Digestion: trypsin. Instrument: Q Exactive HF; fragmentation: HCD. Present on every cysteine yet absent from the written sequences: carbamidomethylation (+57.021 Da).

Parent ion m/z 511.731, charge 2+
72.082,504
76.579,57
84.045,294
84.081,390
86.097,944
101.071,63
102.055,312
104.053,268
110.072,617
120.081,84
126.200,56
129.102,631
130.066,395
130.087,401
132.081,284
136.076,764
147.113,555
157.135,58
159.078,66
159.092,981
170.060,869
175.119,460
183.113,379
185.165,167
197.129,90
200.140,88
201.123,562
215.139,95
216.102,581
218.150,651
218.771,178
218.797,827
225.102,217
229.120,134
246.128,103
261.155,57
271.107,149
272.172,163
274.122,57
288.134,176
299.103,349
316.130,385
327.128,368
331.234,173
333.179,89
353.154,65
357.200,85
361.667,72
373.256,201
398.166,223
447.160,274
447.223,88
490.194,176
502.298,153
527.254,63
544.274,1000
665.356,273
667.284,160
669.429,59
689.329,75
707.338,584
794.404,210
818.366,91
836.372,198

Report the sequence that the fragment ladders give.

Charge 2+ and m/z 511.731 put the neutral mass of the precursor at 1021.447 Da.

y ladder from the C-terminus, baseline water + proton = 19.018:
y1 147.113: +128.095 = K
y2 218.150: +71.037 = A
y3 333.179: +115.029 = D
y4 447.223: +114.044 = N
y5 544.274: +97.051 = P
y6 707.338: +163.064 = Y
y7 836.372: +129.034 = E
Step from the last y ion to MH+: 186.08 = W

Result: WEYPNDAK, 1021.451 Da (calculated).

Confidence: secure
Ions assigned: y5 = 544.27, imm(W) = 159.09, imm(Y) = 136.08, y2 = 218.15, y1-H2O = 129.10, y6 = 707.34, y2-NH3 = 201.12, y1 = 147.11, y1-NH3 = 130.09, imm(K-NH3) = 84.08, b2 = 316.13, int. PND = 327.13, imm(E) = 102.06, imm(E-H2O) = 84.05, int. PNDA = 398.17, y7 = 836.37, a2 = 288.13, int. YPND = 490.19, y7-H2O = 818.37, y3 = 333.18, y2-H2O = 200.14, y4 = 447.22, y6-H2O = 689.33, y5-NH3 = 527.25